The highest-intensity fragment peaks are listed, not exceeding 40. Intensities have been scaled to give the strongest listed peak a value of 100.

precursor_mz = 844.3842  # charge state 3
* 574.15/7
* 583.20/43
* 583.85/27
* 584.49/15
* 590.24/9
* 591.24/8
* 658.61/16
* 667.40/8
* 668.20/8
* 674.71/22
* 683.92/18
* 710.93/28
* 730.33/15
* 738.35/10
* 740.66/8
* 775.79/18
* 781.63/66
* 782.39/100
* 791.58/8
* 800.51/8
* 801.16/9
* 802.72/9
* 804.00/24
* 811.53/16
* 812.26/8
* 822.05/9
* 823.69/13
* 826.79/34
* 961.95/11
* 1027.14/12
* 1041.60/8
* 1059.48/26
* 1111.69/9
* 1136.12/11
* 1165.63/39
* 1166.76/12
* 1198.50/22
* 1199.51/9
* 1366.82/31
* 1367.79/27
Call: unidentified

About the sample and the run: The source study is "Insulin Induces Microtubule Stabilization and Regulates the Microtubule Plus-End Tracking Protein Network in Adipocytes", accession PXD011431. Species in the dataset: Rattus norvegicus and Mus musculus. Fragment tolerance: 0.5 m/z.